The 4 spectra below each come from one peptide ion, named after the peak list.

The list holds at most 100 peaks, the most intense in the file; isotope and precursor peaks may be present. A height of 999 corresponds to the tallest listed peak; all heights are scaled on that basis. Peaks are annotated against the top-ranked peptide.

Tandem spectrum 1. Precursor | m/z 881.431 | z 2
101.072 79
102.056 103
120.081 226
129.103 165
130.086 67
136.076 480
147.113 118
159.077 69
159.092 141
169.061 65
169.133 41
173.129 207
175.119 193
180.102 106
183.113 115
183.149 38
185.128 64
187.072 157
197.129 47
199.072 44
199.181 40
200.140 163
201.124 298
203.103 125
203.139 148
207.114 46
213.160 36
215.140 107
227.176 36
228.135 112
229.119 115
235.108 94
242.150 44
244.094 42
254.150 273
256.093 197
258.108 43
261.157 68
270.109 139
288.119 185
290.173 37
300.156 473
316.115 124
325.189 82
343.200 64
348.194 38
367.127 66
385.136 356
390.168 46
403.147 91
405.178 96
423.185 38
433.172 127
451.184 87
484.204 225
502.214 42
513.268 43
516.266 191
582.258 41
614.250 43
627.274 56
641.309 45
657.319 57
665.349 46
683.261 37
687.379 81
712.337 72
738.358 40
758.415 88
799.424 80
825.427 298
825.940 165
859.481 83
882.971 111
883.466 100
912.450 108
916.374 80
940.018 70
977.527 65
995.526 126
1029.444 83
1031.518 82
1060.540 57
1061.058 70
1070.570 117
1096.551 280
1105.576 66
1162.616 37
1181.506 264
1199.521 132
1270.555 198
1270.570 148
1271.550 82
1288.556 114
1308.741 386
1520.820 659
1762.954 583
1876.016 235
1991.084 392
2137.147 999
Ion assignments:
ion	m/z
imm(Y)	136.076
b12-H2O	1270.555
b3	288.119
y2	203.139
b3-H2O	270.109
b11-H2O	1199.521
b4-H2O	433.172
b12	1288.556
a1	102.056
b4	451.184
b9	1029.444
b12-H2O isotope	1271.550
b8	916.374
imm(Q)	101.072
y4-H2O	343.200
y2-H2O	185.128
b2-H2O	199.072
b5	614.250
a4	423.185
y3	290.173
b6-H2O	683.261
Top hit: ESAYYSSQLTSAIASIA - probable, 95%
Organism: Trypanosoma brucei; Neutral mass: 1760.847 Da

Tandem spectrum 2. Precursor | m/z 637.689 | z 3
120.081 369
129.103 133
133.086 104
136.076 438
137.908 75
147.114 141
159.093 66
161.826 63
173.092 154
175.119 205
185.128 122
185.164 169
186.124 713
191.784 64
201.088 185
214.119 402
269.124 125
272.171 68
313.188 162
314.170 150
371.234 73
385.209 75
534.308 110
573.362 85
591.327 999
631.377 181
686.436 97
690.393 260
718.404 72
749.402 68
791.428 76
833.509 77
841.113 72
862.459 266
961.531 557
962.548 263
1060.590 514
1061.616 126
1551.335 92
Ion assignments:
ion	m/z
y5	591.327
y3++	186.124
imm(Y)	136.076
imm(F)	120.081
y6	690.393
y1	175.119
b2	201.088
a2	173.092
b3	314.170
internal-LA	185.128
y4	534.308
y3	371.234
y2	272.171
Top hit: AELLAITPFTYVGYVPR via the M+1 peak - secure, 99%
Organism: Trypanosoma brucei; Neutral mass: 1910.045 Da (M+1 peak)

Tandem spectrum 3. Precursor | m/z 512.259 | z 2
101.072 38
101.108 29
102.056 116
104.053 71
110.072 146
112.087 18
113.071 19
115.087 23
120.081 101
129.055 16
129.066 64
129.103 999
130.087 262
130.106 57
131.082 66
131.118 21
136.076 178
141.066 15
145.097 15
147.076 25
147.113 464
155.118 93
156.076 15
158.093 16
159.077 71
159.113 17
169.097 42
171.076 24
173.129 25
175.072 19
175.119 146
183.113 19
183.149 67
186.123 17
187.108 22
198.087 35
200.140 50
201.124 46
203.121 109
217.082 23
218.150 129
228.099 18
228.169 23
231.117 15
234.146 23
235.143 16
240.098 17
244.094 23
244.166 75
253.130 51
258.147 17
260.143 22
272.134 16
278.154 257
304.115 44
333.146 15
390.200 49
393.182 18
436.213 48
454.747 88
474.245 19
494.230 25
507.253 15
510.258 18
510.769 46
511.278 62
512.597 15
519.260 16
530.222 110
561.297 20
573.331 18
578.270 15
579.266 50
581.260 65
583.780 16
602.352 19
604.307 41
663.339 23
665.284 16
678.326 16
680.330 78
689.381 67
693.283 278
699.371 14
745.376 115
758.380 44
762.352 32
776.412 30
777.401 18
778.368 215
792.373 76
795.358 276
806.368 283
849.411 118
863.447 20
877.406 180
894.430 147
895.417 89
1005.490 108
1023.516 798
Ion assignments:
ion	m/z
y1-H2O	129.103
y1	147.113
y7	795.358
y1-NH3	130.087
y2	278.154
y8-NH3	877.406
y8	894.430
b7	745.376
y6	680.330
imm(M)	104.053
y5	581.260
y1-H2O isotope	130.106
internal-STD	304.115
a1	101.108
y4	494.230
b2	228.169
y2-H2O	260.143
y3	393.182
Top hit: KVDVSTDMK via the M+1 peak - probable, 90% / DREEYLAK - outside chance, 5%
The fragments do not clearly separate these candidates.
Organism: Trypanosoma brucei; Neutral mass: 1022.503 Da (M+1 peak)

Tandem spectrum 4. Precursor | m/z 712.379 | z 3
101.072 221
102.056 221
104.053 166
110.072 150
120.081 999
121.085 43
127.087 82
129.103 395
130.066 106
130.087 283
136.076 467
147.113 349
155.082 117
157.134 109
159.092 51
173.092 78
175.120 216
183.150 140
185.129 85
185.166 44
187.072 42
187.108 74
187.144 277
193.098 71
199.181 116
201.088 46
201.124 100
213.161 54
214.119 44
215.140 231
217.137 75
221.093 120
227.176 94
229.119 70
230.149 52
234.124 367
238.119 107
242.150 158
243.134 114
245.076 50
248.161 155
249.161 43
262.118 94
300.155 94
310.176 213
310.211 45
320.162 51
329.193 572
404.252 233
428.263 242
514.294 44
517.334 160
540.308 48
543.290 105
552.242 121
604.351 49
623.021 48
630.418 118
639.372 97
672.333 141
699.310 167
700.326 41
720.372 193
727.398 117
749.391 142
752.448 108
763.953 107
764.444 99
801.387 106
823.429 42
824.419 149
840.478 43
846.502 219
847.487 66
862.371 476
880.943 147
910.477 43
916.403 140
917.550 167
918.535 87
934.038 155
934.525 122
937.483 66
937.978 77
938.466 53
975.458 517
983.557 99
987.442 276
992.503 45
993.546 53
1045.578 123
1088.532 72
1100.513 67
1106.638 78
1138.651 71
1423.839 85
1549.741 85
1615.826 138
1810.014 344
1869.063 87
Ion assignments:
ion	m/z
imm(F)	120.081
b8	975.458
b7	862.371
imm(Y)	136.076
y1-H2O	129.103
y1	147.113
y1-NH3	130.087
y4	404.252
imm(Q)	101.072
imm(E)	102.056
y8	846.502
b6	699.310
y5	517.334
y2	248.161
imm(H)	110.072
y10	1045.578
b5	552.242
y6	630.418
a2	173.092
b9	1088.532
y2-H2O	230.149
b2	201.088
y10-H2O++	514.294
imm(F) isotope	121.085
Top hit: AEDVHFYILQASEILGVTK via the M+2 peak - secure, 99%
Organism: Trypanosoma brucei; Neutral mass: 2134.115 Da (M+2 peak)

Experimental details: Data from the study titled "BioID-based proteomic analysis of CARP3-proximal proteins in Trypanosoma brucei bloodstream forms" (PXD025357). Material from Trypanosoma brucei was analysed. BioID streptavidin enrichment; short SDS-PAGE single band, reduction, alkylation, in-gel trypsin digest; nanoLC C18 108 min gradient on Q Exactive, positive mode, top-12 data-dependent HCD. Cleavage enzyme: trypsin. The data come from Q Exactive. Where isotope peaks gave a fragment's charge, it was converted to its singly charged m/z.